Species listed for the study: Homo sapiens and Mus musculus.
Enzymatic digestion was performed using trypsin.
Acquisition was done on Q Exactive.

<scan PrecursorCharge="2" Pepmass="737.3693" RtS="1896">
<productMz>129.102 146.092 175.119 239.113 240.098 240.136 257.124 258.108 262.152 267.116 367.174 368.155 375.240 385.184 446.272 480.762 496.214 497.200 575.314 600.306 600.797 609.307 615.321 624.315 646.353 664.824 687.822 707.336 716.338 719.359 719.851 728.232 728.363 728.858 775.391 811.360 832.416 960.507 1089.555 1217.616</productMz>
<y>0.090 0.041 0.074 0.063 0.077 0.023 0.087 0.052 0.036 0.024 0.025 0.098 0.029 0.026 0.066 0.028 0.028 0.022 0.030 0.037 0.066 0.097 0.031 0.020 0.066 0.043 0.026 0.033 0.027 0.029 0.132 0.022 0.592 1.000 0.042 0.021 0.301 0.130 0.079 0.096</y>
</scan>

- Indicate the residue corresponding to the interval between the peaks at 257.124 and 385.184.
  The difference is 128.060, which corresponds to glutamine (Q), residue mass 128.059.

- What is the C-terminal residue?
  Residue: arginine (R).

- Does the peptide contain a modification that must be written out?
  No modification to report.

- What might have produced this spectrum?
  {"QQQEKGEAEALSR": 0.99}

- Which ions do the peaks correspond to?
  y1 (175.12); y2 (262.15); y3 (375.24); y4 (446.27); y5 (575.31); y6 (646.35); y7 (775.39); y8 (832.42); y9 (960.51); y9++ (480.76); y10 (1089.56); y11 (1217.62); y11++ (609.31); b2 (257.12); b3 (385.18); y11-H2O++ (600.31); y11-NH3++ (600.80); y12-NH3++ (664.82); b2-H2O (239.11); b2-NH3 (240.10); b3-H2O (367.17); b3-NH3 (368.16); b4-H2O (496.21); b4-NH3 (497.20); b5-H2O (624.32); b7-NH3 (811.36); prec-H2O++ (728.36); prec-NH3++ (728.86); internal QE (258.11)

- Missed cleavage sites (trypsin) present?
  Cleavage did not occur after K5; the total is 1.

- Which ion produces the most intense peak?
  The annotation at m/z 728.858 is prec-NH3++, which stands for the whole peptide after loss of ammonia.

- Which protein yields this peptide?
  Partner of Y14 and mago (PYM1, Q9BRP8, Homo sapiens), residues 99 to 111.

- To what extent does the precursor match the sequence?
  Computed m/z 737.3682, giving +1.4 ppm error.